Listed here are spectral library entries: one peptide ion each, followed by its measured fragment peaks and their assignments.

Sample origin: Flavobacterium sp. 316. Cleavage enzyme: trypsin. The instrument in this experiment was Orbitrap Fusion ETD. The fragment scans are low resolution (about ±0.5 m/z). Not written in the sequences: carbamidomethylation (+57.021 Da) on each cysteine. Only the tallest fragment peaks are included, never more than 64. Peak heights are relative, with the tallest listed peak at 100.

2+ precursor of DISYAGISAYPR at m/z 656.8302
129.2|52
130.2|15
136.1|63 "imm Y"
147.1|17
154.1|14
157.2|18 "y1-H2O"
159.1|11
171.1|14
173.1|30
174.1|12
175.1|17 "y1"
183.1|18
185.2|20
186.2|11
200.1|20
201.1|100 "a2"
202.1|15
211.2|11 "b2-H2O"
216.3|10
223.1|30
226.3|11
227.2|10
228.2|29
229.1|37 "b2"
235.2|19
240.4|14
244.2|11
251.2|19
255.1|15 "y2-NH3"
272.2|20 "y2"
298.2|35 "b3-H2O"
299.2|9
311.2|10
316.2|29 "b3"
341.3|9
357.2|9
373.1|12
374.3|10
392.2|9
416.3|12
435.2|11 "y3"
445.3|10
461.3|17 "b4-H2O"
462.3|9
479.4|9 "b4"
506.5|13
553.0|12
558.2|10
559.4|14
575.4|13
593.3|34 "y5"
594.4|17 "y5+i"
695.4|9
704.4|9
706.5|18 "y6"
712.2|10
763.5|74 "y7"
764.5|33 "y7+i"
834.5|45 "y8"
835.5|33
997.6|20 "y9"
998.6|15 "y9+i"
1084.6|37 "y10"
1085.5|30 "y10+i"
Assignment confidence: 0.99

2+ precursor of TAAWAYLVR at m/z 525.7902
120.2|6
129.1|5
130.1|4
132.1|5
136.2|5 "imm Y"
142.1|2
145.1|100 "a2"
146.1|7
147.2|3
157.2|5 "y1-H2O"
158.2|4
159.1|57 "imm W"
160.2|4
170.1|5
173.1|100 "b2"
174.0|7
175.1|30 "y1"
183.3|2
185.2|4
187.1|14
191.1|8
195.1|2
199.0|5
200.1|3
212.1|3
213.2|6
219.2|4
226.0|4
230.1|20
231.2|3
234.2|3
235.1|3
244.1|21 "b3"
249.2|3
257.3|7
258.2|22
259.3|4
274.3|9 "y2"
301.3|3
329.1|11
348.1|6
359.1|3
370.4|5
376.3|4
387.4|7 "y3"
395.8|5
421.3|6
430.3|2 "b4"
447.5|2
518.1|2
533.1|4
534.4|3
550.3|35 "y4"
551.4|8 "y4+i"
604.4|2 "y5-NH3"
621.4|77 "y5"
622.4|32 "y5+i"
807.5|46 "y6"
808.6|22 "y6+i"
857.7|4
878.5|53 "y7"
879.5|28 "y7+i"
949.6|4 "y8"
950.6|2 "y8+i"
Assignment confidence: 0.99

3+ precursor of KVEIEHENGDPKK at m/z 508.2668
129.1|100 "y1-H2O"
130.1|20
147.2|18 "y1"
148.2|2
175.3|2
183.2|10
200.2|3 "a2"
201.2|2
210.1|2
211.2|3 "b2-NH3"
215.1|2
226.2|48
227.2|6
228.2|4
229.2|5
242.2|4
243.3|4
244.2|9 "y4(2+)"
267.1|4
275.3|12 "y2"
284.1|3
318.0|5
338.0|14
340.2|3 "b3-NH3"
354.1|6
372.3|47 "y3"
373.2|11 "y3+i"
377.4|6
398.1|4
413.9|17
416.3|6
432.7|5
448.6|5
459.6|6
491.3|5
493.8|4
553.2|12
554.2|5
559.3|4
567.9|13
576.4|13 "b10(2+)"
582.3|4 "b5-NH3"
599.4|3 "b5"
637.3|3
639.6|3
659.3|3
664.3|2
682.2|4
698.0|4 "y12(2+)"
736.4|8 "b6"
737.5|2 "b6+i"
787.5|3 "y7"
795.4|3
796.5|3
906.3|3
907.5|5 "y8-NH3"
908.3|3 "y8-NH3+i"
924.5|14 "y8"
925.4|7 "y8+i"
926.3|2
1006.5|3
1023.5|13
1024.5|7
1151.7|2 "b10"
Assignment confidence: 0.99